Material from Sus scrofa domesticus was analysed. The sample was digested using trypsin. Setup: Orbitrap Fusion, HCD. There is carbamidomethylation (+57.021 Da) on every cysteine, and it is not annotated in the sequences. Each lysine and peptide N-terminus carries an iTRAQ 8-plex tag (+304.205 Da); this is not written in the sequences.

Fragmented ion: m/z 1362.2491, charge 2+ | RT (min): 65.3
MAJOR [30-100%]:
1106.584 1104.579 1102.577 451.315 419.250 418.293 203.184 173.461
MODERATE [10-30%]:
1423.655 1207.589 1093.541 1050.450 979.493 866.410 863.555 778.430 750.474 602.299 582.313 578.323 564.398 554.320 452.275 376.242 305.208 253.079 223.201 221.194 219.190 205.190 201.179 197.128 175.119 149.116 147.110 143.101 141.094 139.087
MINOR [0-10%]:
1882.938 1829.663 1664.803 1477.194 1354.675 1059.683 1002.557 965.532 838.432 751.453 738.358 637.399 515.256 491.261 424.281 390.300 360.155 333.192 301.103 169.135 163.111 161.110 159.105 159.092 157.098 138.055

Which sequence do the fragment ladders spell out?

Precursor at m/z 1362.2491 and 2+, hence neutral mass 2722.484 Da.

Series: y; read from: C-terminus; start: water plus a proton (19.018):
y1 451.315: +432.297 = K(+304.21)
y2 564.398: +113.083 = L/I
y3 750.474: +186.076 = W
y4 863.555: +113.081 = L/I
y6 1059.683: +196.128 = possibly P + V (order not shown)
The last y ion falls 1663.81 short of MH+, which corresponds to a gap, not read here

b fragments, read from the N-terminus, starting with one proton (1.007):
b1 418.293: +417.286 = L/I with the terminal +304.21
b2 578.323: +160.030 = C(+57.02)
b3 738.358: +160.035 = C(+57.02)
b4 866.410: +128.052 = Q
b5 979.493: +113.083 = L/I
b6 1093.541: +114.048 = N
b7 1207.589: +114.048 = N
b9 1423.655: +216.066 = possibly D + T, or E + S (order not shown)
b? 1664.803: +241.148 = possibly L/I + Q (order not shown)

Sequence with mass gaps: LCCQLNN{216.066}{241.148}{196.128}LWLK. Read L as L or I.

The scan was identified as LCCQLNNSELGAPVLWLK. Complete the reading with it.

216.066: SE, 216.075 by calculation
241.148: LGA, 241.143 by calculation
196.128: PV, 196.121 by calculation
Peptide mass: 2722.476 Da (calculated).

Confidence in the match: 99%
Interpreted peaks: y1 451.315 | y2 564.398 | y3 750.474 | y4 863.555 | y6 1059.683 | b1 418.293 | b2 578.323 | b3 738.358 | b4 866.410 | b5 979.493 | b6 1093.541 | b7 1207.589 | b9 1423.655 | b12 1664.803 | a1 390.300 | imm. W 159.092 | intact tag 305.208